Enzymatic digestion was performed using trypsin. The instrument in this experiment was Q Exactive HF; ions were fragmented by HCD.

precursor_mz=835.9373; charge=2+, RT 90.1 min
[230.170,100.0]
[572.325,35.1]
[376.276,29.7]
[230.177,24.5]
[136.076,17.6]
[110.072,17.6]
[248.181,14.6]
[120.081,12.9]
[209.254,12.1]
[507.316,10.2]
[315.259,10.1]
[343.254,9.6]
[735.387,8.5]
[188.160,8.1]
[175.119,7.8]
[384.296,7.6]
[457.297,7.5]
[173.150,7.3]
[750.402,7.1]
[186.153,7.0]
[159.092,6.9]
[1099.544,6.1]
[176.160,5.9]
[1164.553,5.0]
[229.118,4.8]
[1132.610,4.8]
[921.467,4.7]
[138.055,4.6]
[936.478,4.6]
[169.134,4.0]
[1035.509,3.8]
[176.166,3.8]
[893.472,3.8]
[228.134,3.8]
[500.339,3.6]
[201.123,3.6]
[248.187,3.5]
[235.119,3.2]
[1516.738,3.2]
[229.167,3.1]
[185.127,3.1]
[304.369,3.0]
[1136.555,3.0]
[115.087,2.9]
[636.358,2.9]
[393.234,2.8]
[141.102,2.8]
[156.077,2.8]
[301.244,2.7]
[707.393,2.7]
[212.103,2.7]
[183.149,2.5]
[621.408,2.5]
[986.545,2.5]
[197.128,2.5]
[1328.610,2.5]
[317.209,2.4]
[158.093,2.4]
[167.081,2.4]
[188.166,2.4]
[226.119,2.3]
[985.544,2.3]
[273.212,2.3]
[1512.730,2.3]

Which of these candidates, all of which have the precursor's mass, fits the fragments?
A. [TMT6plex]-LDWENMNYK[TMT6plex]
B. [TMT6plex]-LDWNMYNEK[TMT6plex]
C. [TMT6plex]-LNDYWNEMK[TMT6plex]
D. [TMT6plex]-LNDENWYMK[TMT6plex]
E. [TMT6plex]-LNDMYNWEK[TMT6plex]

Answer: C ([TMT6plex]-LNDYWNEMK[TMT6plex]). Series b and y, matched ions: 3 for A, 3 for B, 14 for C, 8 for D and 6 for E.

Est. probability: 99%
Matched peaks: 136.076 (imm Y), 159.092 (imm W), 230.170 (intact tag), 315.259 (a1), 343.254 (b1), 376.276 (y1), 457.297 (b2), 507.316 (y2), 572.325 (b3), 636.358 (y3), 707.393 (a4), 735.387 (b4), 750.402 (y4), 893.472 (a5), 921.467 (b5), 936.478 (y5), 1035.509 (b6), 1099.544 (y6), 1136.555 (a7), 1164.553 (b7), 1328.610 (y8)